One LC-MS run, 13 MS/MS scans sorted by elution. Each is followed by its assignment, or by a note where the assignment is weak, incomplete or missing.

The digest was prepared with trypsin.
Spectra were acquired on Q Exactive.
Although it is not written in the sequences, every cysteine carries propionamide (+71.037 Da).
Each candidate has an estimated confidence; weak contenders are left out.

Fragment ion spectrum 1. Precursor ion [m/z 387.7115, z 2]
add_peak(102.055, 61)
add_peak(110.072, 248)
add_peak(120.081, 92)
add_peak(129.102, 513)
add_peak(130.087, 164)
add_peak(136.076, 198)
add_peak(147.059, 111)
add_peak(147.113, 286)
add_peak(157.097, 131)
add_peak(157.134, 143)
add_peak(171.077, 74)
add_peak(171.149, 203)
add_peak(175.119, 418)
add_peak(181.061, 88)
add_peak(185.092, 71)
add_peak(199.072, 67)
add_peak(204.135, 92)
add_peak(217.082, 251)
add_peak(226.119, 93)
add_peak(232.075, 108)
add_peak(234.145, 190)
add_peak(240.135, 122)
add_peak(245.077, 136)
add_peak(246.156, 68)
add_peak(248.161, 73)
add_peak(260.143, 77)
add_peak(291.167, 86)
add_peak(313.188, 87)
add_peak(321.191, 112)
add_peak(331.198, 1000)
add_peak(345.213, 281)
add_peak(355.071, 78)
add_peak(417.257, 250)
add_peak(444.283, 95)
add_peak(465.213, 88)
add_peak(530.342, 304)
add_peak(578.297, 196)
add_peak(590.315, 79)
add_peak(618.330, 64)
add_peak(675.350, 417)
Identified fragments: 129.102 a2+; 130.087 y1-NH3+; 147.113 y1+; 157.097 b2+; 185.092 int PS; 232.075 int GC; 234.145 y2+; 313.188 y3-H2O+; 331.198 y3+; 444.283 y4+; 618.330 y5+; 675.350 y6+
Candidate sequences: {"VGCIPSK": 0.99}
Monoisotopic mass: 773.4106 Da

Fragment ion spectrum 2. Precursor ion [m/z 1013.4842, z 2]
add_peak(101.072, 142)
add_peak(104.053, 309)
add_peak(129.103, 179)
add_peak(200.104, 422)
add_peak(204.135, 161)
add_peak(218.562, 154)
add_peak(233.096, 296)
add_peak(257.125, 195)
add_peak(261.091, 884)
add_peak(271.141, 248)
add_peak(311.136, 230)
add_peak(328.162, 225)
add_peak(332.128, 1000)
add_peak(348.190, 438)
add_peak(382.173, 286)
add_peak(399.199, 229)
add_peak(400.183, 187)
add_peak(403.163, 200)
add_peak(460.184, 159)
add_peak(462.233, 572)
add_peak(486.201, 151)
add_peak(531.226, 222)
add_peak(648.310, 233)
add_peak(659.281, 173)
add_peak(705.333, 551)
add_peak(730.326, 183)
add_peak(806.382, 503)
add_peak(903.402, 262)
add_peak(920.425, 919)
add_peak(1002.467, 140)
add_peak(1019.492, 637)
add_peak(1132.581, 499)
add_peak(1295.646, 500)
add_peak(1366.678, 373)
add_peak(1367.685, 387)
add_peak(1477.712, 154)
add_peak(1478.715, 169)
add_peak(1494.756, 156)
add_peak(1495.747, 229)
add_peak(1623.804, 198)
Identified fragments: 101.072 imm Q; 104.053 imm M; 129.103 y1-H2O+; 200.104 int AQ; 204.135 y2+; 233.096 a2+; 257.125 int GAQ; 261.091 b2+; 271.141 int AQA; 328.162 int AGAQ; 332.128 b3+; 348.190 y4+; 403.163 b4+; 460.184 b5+; 462.233 y5+; 531.226 b6+; 648.310 y6+; 659.281 b7+; 705.333 y7+; 730.326 b8+; 806.382 y8+; 903.402 y9-NH3+; 920.425 y9+; 1002.467 y10-NH3+; 1019.492 y10+; 1132.581 y11+; 1295.646 y12+; 1366.678 y13+; 1367.685 y13+ isotope; 1477.712 y14-NH3+; 1478.715 y14-NH3+ isotope; 1494.756 y14+; 1495.747 y14+ isotope
Candidate sequences: {"MEAAGAQAYLVNTGWNGSGK selected as M+1": 0.99}
Monoisotopic mass: 2023.9422 Da

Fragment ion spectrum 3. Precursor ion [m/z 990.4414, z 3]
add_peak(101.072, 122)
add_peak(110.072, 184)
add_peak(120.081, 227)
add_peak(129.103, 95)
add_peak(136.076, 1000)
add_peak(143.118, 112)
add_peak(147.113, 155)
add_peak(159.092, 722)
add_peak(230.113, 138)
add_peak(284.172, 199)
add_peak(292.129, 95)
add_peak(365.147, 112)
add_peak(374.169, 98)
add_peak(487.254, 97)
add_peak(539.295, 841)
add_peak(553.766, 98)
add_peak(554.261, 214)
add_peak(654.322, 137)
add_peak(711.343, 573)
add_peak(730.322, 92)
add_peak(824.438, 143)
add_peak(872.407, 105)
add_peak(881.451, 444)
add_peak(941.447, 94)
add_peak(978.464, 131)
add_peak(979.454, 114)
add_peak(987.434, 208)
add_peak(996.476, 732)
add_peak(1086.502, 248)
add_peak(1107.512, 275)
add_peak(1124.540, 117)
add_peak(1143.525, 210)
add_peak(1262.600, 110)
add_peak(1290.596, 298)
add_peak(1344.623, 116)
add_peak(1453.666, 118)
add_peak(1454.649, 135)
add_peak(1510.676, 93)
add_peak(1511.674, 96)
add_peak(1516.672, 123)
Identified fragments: 101.072 imm Q; 110.072 imm H; 120.081 imm F; 129.103 y1-H2O+; 136.076 imm Y; 143.118 a2+; 147.113 y1+; 159.092 imm W; 284.172 y2+; 292.129 int QY; 539.295 y5+; 553.766 y11-NH3++; 654.322 y6+; 711.343 y7+; 872.407 b7+; 881.451 y9+; 978.464 y10-NH3+; 987.434 b8+
Candidate sequences: {"LGWSQYHDTGFYGNGYQNGIGN(deam)GPTHK": 0.90}
Monoisotopic mass: 2968.3165 Da

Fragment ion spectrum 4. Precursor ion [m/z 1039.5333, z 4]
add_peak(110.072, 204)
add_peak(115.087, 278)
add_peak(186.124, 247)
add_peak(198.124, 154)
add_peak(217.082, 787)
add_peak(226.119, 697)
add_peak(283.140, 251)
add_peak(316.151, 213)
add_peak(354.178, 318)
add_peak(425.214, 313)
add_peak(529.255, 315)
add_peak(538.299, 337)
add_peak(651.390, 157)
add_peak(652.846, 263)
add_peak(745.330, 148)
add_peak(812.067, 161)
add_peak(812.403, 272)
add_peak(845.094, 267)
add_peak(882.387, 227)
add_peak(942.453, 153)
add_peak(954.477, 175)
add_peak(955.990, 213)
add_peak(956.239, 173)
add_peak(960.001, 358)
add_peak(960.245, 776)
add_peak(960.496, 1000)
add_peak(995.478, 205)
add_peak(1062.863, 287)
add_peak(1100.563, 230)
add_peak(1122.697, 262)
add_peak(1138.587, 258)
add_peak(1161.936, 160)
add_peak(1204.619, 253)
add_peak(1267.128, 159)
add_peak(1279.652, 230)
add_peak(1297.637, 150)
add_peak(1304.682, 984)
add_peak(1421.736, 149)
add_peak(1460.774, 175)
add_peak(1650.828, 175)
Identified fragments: 110.072 imm H; 217.082 b2+; 283.140 int PQG; 316.151 b3+; 354.178 int PQGA; 425.214 int PQGAA; 529.255 y4+; 538.299 int PQGAAI; 652.846 y11++; 745.330 y6+; 882.387 y7+; 995.478 y8+; 1062.863 y29+++; 1100.563 y30+++; 1161.936 y32+++; 1204.619 y34+++; 1279.652 y36+++; 1304.682 y11+; 1460.774 y13+
Candidate sequences: {"TDVPQGAAILGAISGAHHVHQMAEHYGVPVILHTDHCAK selected as M+3": 0.80, "TDVPQGAAILGAISGAHHVHQ(deam)MAEHYGVPVILHTDHCAK selected as M+2": 0.05}

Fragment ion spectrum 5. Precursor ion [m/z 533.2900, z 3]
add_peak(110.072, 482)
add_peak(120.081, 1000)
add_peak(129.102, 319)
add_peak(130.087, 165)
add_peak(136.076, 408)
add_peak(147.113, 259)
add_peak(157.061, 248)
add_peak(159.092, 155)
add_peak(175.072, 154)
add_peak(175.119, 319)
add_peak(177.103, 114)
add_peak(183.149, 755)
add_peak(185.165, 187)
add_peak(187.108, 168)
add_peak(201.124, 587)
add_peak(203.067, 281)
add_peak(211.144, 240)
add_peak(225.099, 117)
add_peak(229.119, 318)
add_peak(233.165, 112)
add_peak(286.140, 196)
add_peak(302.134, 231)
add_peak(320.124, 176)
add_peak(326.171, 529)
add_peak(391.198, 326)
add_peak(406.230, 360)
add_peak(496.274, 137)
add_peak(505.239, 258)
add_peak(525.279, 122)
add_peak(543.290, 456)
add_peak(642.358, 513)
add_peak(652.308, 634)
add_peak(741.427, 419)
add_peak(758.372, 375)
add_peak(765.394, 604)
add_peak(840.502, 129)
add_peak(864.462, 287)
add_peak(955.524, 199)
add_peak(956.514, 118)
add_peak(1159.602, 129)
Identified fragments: 110.072 imm H; 120.081 imm F; 129.102 y1-H2O+; 130.087 y1-NH3+; 147.113 y1+; 183.149 a2+; 201.124 int LD-CO; 211.144 b2+; 225.099 int HS; 229.119 int LD; 286.140 int DLG; 320.124 int GFD; 326.171 b3+; 406.230 y4+; 496.274 b5+; 525.279 y5-H2O+; 543.290 y5+; 642.358 y6+; 741.427 y7+; 758.372 b7+; 840.502 y8+; 955.524 y9+; 956.514 b9+; 1159.602 y11+
Candidate sequences: {"PLDLGFDVVVHSATK": 0.99}
Monoisotopic mass: 1596.8512 Da

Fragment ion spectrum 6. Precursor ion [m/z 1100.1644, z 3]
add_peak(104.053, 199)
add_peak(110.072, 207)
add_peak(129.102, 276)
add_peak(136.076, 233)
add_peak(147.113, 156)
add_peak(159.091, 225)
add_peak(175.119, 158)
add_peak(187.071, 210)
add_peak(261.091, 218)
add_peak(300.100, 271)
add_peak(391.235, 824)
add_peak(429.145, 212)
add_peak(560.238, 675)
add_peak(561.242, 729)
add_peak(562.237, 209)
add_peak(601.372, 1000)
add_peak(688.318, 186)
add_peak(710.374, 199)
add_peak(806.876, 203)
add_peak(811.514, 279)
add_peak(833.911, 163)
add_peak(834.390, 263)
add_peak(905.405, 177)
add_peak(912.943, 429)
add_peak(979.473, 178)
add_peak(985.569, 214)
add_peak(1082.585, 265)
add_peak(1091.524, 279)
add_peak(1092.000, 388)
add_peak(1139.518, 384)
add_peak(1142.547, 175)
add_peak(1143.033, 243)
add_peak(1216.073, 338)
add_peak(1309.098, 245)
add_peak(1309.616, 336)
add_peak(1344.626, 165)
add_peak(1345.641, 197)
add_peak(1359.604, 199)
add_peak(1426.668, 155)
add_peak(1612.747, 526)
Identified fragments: 104.053 imm M; 110.072 imm H; 129.102 y1-H2O+; 136.076 imm Y; 147.113 y1+; 159.091 imm W; 187.071 b2+; 300.100 b3-H2O+; 429.145 b4-H2O+; 806.876 y14++; 905.405 y7+; 1139.518 y9+; 1142.547 y20++; 1216.073 y21++; 1309.098 y22++; 1344.626 y23++; 1359.604 y11+; 1612.747 y14+
Candidate sequences: {"EGMEYAWFNNVESKPGVGYPHAWEDQEK selected as M+1": 0.90}
Monoisotopic mass: 3296.4509 Da

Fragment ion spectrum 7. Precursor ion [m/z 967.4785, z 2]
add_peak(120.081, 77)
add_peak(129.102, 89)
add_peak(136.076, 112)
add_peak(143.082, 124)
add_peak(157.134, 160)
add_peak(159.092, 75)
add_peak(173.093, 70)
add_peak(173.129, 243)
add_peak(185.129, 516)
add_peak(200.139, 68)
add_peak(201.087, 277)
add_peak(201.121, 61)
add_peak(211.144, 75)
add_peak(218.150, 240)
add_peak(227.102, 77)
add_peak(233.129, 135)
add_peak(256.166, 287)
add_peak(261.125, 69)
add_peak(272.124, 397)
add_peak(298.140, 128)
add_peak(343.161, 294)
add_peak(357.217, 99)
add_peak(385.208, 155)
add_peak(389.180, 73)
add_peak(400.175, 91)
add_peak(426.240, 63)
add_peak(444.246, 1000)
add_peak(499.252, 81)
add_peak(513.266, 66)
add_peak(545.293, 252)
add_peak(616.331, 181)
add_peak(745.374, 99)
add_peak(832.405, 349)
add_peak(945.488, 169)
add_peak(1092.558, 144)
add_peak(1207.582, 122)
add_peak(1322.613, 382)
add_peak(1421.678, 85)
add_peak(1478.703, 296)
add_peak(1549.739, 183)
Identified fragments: 120.081 imm F; 129.102 y1-H2O+; 143.082 int AA; 157.134 a2+; 173.093 int AT; 185.129 b2+; 200.139 y2-H2O+; 201.087 int AE; 201.121 y2-NH3+; 218.150 y2+; 227.102 int PE; 256.166 b3+; 272.124 int AAE; 298.140 int PEA; 343.161 int AAEA; 357.217 a4+; 385.208 b4+; 444.246 y4+; 513.266 b6+; 545.293 y5+; 616.331 y6+; 745.374 y7+; 832.405 y8+; 945.488 y9+; 1092.558 y10+; 1207.582 y11+; 1322.613 y12+; 1421.678 y13+; 1478.703 y14+; 1549.739 y15+
Candidate sequences: {"IAAEAGVDDFLSEATPEAK": 0.99}
Monoisotopic mass: 1932.9317 Da

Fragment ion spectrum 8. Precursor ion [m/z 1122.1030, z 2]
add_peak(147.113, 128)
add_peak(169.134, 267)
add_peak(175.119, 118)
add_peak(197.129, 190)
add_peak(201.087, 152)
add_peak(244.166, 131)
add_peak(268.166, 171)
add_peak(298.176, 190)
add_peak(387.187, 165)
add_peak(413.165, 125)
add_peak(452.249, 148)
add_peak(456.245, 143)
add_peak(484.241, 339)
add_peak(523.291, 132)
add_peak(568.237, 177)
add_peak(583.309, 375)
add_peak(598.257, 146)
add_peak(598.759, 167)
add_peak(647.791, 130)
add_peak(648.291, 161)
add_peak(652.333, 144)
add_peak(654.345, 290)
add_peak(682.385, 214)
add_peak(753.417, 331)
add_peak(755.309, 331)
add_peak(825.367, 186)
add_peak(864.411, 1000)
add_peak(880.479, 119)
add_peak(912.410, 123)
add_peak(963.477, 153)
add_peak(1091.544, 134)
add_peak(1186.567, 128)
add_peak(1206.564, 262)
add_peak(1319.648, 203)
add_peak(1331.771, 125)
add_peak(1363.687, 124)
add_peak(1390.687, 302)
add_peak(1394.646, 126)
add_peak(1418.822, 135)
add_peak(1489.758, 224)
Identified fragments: 147.113 y1+; 568.237 b5+; 825.367 b8+; 880.479 y8+; 912.410 b9+; 1331.771 y13+; 1363.687 b14+
Candidate sequences: {"LSN(deam)HDTGVSPLAAVGVEYALTK": 0.60}

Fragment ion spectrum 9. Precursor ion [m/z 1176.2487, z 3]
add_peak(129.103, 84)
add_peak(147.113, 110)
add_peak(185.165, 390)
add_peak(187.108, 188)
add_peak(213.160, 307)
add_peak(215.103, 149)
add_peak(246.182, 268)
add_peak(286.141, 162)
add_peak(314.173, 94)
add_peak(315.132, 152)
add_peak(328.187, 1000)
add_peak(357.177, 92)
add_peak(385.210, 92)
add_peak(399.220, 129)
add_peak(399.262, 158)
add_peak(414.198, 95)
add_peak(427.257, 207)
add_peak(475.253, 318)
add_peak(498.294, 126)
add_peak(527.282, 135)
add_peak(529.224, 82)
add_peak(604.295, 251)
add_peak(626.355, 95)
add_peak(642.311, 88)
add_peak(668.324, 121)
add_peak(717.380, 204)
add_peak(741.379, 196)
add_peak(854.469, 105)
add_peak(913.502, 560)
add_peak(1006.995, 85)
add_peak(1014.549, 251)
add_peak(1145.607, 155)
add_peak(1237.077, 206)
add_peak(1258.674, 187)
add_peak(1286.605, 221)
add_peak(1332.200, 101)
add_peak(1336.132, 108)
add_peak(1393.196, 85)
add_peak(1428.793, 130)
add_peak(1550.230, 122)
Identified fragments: 129.103 y1-H2O+; 147.113 y1+; 185.165 a2+; 187.108 int VD-CO; 213.160 b2+; 215.103 int VD; 246.182 y2+; 286.141 int DVA; 314.173 int VDV; 315.132 int AQD; 328.187 b3+; 357.177 int QDL; 385.210 int VDVA; 399.262 a4+; 414.198 int DVAQ; 427.257 b4+; 475.253 y5+; 498.294 b5+; 604.295 y6+; 626.355 b6+; 717.380 y7+; 741.379 b7+; 854.469 b8+; 913.502 y9+; 1006.995 y19++; 1014.549 y10+; 1237.077 y23++; 1258.674 y12+; 1286.605 y24++; 1336.132 y25++; 1428.793 y14+
Candidate sequences: {"LVDVAQDLVVTEDDCGTHDGILMTPVIEGGDVK selected as M+2": 0.99}
Monoisotopic mass: 3523.7062 Da

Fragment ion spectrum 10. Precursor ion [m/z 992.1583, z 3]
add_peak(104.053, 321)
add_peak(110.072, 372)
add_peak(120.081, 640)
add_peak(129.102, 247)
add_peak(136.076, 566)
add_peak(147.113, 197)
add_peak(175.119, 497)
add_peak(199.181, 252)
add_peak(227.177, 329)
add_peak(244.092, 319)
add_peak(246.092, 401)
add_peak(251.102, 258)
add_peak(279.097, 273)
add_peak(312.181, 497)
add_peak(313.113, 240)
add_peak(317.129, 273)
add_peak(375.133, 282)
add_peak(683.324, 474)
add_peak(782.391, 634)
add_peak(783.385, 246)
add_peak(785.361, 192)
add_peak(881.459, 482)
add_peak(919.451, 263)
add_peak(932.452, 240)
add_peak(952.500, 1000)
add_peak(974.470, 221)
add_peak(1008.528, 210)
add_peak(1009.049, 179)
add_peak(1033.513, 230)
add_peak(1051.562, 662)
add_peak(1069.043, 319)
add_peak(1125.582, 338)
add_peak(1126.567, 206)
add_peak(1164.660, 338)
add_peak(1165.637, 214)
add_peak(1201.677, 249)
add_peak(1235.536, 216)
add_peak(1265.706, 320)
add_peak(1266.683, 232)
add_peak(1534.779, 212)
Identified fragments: 104.053 imm M; 110.072 imm H; 136.076 imm Y; 175.119 y1+; 244.092 int NE; 246.092 b2+; 251.102 int SY; 312.181 y2+; 375.133 b3+; 683.324 y5+; 782.391 y6+; 881.459 y7+; 919.451 y16++; 952.500 y8+; 1033.513 y18++; 1051.562 y9+; 1069.043 y19++; 1125.582 y20++; 1164.660 y10+; 1265.706 y11+
Candidate sequences: {"MNESYVLAEVSNENQTLVAVVQQDHR selected as M+1": 0.99}
Monoisotopic mass: 2972.4298 Da

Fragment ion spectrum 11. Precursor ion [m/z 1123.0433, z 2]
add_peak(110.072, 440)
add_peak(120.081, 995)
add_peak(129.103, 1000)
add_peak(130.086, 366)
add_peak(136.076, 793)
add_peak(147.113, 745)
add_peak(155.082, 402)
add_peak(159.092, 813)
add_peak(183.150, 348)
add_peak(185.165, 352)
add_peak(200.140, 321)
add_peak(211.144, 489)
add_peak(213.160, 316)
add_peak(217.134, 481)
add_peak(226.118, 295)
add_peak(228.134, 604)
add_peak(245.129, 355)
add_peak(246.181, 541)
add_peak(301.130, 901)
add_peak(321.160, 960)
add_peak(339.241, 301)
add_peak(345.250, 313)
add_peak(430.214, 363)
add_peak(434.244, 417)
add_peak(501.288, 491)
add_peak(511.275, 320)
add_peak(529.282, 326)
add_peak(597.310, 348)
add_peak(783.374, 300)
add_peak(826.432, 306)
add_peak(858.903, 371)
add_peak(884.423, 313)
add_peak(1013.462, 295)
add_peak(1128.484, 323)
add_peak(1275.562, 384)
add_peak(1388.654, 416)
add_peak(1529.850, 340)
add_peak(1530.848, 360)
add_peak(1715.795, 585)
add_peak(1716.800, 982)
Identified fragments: 120.081 imm F; 129.103 a2+; 130.086 y1-NH3+; 136.076 imm Y; 147.113 y1+; 155.082 int GP; 200.140 a3+; 217.134 int PF-CO; 226.118 int AGP; 228.134 b3+; 245.129 int PF; 321.160 y2+; 434.244 y3+; 501.288 a6+; 511.275 b6-H2O+; 529.282 b6+; 597.310 y4+; 783.374 y6+; 884.423 y7+; 1013.462 y8+; 1128.484 y9+; 1275.562 y10+; 1388.654 y11+; 1715.795 y14+; 1716.800 y14+ isotope
Candidate sequences: {"VGAGPFPTELFDETGEYLCK selected as M+1": 0.90}
Monoisotopic mass: 2243.0456 Da

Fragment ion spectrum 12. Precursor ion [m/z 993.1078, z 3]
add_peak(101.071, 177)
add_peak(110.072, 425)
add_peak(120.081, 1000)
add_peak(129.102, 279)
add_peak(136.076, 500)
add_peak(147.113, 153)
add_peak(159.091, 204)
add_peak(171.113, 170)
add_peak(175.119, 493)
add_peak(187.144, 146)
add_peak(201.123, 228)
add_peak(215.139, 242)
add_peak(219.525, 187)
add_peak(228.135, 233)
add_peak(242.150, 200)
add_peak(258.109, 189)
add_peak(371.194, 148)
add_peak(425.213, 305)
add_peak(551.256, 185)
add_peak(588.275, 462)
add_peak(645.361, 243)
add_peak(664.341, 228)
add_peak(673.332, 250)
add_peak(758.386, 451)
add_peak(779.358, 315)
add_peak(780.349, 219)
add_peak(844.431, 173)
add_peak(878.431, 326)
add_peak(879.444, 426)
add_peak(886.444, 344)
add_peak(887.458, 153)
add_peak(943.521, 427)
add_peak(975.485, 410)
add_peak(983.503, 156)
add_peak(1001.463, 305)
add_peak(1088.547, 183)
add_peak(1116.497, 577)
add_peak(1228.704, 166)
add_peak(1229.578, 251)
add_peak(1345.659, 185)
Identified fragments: 101.071 imm Q; 120.081 imm F; 136.076 imm Y; 171.113 int GI; 175.119 y1+; 228.135 int NL; 425.213 y3+; 588.275 y4+; 758.386 y6+; 886.444 y7+; 1001.463 y8+; 1116.497 y9+; 1229.578 y10+
Candidate sequences: {"MGTDNLFQTGFDFSDALDDQGIYSYR selected as M+1": 0.85}
Monoisotopic mass: 2975.2920 Da

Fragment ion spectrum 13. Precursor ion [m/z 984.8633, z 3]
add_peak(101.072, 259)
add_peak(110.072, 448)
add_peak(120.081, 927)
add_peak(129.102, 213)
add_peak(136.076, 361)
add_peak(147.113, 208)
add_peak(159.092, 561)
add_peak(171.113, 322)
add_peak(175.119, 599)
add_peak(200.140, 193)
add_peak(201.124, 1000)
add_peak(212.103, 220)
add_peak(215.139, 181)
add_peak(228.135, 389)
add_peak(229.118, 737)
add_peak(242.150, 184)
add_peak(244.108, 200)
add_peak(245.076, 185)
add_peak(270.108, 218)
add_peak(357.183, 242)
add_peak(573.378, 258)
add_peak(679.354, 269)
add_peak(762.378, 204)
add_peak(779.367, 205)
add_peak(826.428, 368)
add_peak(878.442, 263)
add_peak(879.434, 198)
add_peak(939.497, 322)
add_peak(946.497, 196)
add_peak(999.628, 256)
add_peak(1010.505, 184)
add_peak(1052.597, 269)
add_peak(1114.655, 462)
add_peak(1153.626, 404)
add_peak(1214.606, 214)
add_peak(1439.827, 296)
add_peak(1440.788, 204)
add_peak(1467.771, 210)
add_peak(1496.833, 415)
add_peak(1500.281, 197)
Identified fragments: 101.072 a1+; 110.072 imm H; 120.081 imm F; 175.119 y1+; 242.150 int LGA; 270.108 int GPD; 573.378 y5+; 999.628 y9+; 1010.505 b9+; 1114.655 y10+; 1214.606 b11+; 1439.827 y13+; 1496.833 y14+
Candidate sequences: {"QFHQLGAEVFGLQGPDIDAELILLTAR selected as M+1": 0.90}
Monoisotopic mass: 2950.5553 Da